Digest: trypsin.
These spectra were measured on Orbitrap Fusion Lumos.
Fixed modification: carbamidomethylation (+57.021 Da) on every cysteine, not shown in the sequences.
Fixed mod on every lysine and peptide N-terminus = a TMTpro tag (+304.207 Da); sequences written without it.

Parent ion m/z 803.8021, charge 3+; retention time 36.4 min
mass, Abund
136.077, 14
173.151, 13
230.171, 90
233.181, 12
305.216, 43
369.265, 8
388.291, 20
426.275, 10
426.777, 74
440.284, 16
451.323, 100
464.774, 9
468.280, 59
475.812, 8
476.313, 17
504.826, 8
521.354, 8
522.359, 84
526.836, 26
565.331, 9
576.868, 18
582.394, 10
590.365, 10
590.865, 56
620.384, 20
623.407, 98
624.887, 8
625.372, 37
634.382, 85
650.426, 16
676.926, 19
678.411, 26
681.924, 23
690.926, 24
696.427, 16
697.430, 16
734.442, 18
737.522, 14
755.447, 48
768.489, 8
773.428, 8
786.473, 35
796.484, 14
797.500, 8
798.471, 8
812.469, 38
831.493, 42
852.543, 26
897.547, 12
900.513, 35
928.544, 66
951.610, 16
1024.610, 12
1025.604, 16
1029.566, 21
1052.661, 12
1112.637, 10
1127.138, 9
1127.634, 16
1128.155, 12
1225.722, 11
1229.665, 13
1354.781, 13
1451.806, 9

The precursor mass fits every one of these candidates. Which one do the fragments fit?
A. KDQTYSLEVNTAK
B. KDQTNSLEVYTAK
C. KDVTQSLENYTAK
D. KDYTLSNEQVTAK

C. b and y ions matched: 7 for A, 9 for B, 20 for C and 7 for D.

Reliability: 0.99
Marked peaks:
451.323 → y1 +K
522.359 → y2 +A
623.407 → y3 +T
786.473 → y4 +Y
900.513 → y5 +N
1029.566 → y6 +E
1229.665 → y8 +SL
737.522 → b1 +K
369.265 → b1++
852.543 → b2 +D
426.777 → b2++
951.610 → b3 +V
476.313 → b3++
1052.661 → b4 +T
526.836 → b4++
590.865 → b5++ +Q
634.382 → b6++ +S
690.926 → b7++ +L
755.447 → b8++ +E
812.469 → b9++ +N
625.372 → b6-H2O++
681.924 → b7-H2O++
136.077 → immonium Y
305.216 → tag ion